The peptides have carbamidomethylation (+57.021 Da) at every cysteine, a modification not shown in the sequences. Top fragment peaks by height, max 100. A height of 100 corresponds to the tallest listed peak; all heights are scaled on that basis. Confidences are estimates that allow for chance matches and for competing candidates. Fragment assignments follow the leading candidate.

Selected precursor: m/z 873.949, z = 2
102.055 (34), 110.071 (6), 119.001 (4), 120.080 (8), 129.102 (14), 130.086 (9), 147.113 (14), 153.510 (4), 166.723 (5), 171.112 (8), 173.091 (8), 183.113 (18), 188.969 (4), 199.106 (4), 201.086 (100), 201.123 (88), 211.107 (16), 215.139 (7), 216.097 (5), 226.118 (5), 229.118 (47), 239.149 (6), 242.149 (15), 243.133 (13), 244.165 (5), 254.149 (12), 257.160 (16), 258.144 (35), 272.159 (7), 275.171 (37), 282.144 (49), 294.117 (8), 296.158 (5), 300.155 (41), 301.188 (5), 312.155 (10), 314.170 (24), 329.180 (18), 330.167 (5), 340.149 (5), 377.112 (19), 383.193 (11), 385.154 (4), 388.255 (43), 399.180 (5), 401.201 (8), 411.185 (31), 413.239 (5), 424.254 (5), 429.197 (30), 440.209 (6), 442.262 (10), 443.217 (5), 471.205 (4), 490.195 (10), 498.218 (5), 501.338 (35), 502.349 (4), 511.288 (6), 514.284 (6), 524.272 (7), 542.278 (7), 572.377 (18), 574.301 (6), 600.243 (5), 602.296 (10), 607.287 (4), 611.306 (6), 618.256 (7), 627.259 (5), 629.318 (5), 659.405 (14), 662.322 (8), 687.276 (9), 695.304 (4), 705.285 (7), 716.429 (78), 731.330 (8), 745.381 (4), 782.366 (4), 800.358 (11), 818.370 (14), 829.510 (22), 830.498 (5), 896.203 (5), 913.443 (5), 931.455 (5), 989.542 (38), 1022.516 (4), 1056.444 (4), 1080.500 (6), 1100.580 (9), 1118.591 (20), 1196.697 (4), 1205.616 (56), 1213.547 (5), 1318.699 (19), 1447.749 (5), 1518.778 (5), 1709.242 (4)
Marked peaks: 147.113 (y1 +K) | 275.171 (y2 +Q) | 388.255 (y3 +I) | 501.338 (y4 +L) | 572.377 (y5 +A) | 659.405 (y6 +S) | 716.429 (y7 +G) | 829.510 (y8 +I) | 989.542 (y9 +C) | 1118.591 (y10 +E) | 1205.616 (y11 +S) | 1318.699 (y12 +L) | 1447.749 (y13 +E) | 1518.778 (y14 +A) | 229.118 (b2 +Q[Deamidated]V) | 300.155 (b3 +A) | 429.197 (b4 +E) | 542.278 (b5 +L) | 629.318 (b6 +S) | 129.102 (y1-18) | 130.086 (y1-17) | 257.160 (y2-18) | 258.144 (y2-17) | 1100.580 (y10-18) | 211.107 (b2-18) | 282.144 (b3-18) | 411.185 (b4-18) | 524.272 (b5-18) | 611.306 (b6-18) | 102.055 (a1) | 201.123 (a2) | 272.159 (a3) | 401.201 (a4) | 514.284 (a5) | 171.112 (internal VA) | 173.091 (internal AE-28) | 201.086 (internal AE) | 215.139 (internal EL-28) | 216.097 (internal GSA) | 242.149 (internal IQ) | 243.133 (internal EL) | 296.158 (internal AEL-18) | 312.155 (internal ELS-18) | 314.170 (internal AEL) | 329.180 (internal IGSA) | 330.167 (internal ELS) | 377.112 (internal SEC) | 413.239 (internal VAEL) | 490.195 (internal LSEC)
Putative peptide: Q[Deamidated]VAELSECIGSALIQK (99%)
Modifications: deamidation on Q1; Explained intensity: 78%; Bonds covered: 14 of 15; Species: Homo sapiens; Observed mass: 1745.883 Da

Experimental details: The sample analysed here came from Homo sapiens. Conditions of this sample: clinical group: histologically normal; time: adult; material: liver; extract: basic reversed-phase peptide fractionation; method: basic reversed-phase fractionation, LTQ Orbitrap Velos; fraction: 13. Proteins were proteolysed with trypsin. Precursors were fragmented using HCD.